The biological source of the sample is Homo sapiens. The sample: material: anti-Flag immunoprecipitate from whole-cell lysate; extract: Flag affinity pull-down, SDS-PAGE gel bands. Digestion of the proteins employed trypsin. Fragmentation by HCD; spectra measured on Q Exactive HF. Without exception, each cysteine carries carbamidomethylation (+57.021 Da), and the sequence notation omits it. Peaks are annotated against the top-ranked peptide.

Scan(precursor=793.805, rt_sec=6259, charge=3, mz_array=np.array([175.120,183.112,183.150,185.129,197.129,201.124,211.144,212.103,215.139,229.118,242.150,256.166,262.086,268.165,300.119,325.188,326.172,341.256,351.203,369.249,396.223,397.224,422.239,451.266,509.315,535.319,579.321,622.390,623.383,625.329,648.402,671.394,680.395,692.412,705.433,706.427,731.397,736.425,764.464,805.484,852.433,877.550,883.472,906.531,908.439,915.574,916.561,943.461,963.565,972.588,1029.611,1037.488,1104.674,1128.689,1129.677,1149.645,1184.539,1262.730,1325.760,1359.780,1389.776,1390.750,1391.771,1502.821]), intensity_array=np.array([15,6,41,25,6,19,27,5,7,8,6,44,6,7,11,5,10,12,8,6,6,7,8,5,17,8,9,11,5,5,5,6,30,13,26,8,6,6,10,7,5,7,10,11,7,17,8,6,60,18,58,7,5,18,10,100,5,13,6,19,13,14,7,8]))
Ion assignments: [(1029.611, "y11"), (256.166, "b3"), (705.433, "y7"), (185.129, "b2"), (1128.689, "y12"), (972.588, "y10"), (915.574, "y9"), (1389.776, "y15"), (341.256, "a4"), (764.464, "b9"), (351.203, "y3"), (422.239, "y4"), (1502.821, "y16"), (535.319, "y5"), (877.550, "b10"), (268.165, "y5^2"), (1325.760, "y15-64"), (369.249, "b4"), (242.150, "internal GAL"), (262.086, "internal GGM[+15.9949]"), (396.223, "internal PVAGA"), (1104.674, "b13"), (648.402, "y6"), (325.188, "internal PVAG"), (212.103, "internal GGP")]
Proposed sequence: LAALPVAGALIGGM[+15.9949]VGGPIGLLAGFK 99%
PTMs: oxidation on M14; Molecular formula: C111H187N27O28S; Monoisotopic mass: 2378.3760 Da; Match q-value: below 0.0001; From protein: Syntaxin-17 (STX17, P56962); Protein positions: 229-254; Protein's organism: Homo sapiens; Neutral mass: 2378.393 Da